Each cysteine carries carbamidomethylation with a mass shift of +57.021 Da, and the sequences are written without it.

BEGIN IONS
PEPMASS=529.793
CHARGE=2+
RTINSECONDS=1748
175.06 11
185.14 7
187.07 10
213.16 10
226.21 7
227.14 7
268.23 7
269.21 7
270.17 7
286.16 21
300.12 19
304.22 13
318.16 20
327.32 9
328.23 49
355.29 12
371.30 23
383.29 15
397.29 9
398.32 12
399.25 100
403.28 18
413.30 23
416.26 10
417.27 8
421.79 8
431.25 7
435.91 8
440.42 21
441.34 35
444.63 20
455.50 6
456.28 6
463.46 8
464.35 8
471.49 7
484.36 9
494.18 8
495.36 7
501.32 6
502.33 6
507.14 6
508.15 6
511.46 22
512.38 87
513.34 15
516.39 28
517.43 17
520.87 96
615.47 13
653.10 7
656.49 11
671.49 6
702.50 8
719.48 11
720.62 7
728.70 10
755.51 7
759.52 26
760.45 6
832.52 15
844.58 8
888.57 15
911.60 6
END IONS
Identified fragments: 175.06 is y1, 304.22 is y2, 403.28 is y3, 516.39 is y4, 615.47 is y5, 702.50 is y6, 759.52 is y7, 888.57 is y8, 501.32 is y9²⁺, 300.12 is b3, 656.49 is b7, 755.51 is b8, 416.26 is a5, 520.87 is precursor-H2O²⁺, 760.45 is y7 13C
Putative peptide: GLEGSVIVER
Posterior probability: 99%
Also possible: n/a
Monoisotopic mass: 1057.5768 Da | Intensity explained: 28% | Cleavages seen: 9 of 9 | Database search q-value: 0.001 | Source protein: Chaperonin GroEL (groEL, P28598) | Residues: 456-465 | Species: Bacillus subtilis | Termini: one end was not made by the enzyme | Order not shown by the fragments: none

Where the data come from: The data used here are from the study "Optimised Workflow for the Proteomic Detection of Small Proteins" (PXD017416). Sample organism: Bacillus subtilis subsp. subtilis str. 168. Experimental condition: strain: 168 trp+; material: cells (intracellular proteins); extract: Arg-C digest; method: LTQ Orbitrap Elite, CID. Frag. method: CID. Low-resolution MS/MS; allow 0.5 m/z on fragment masses.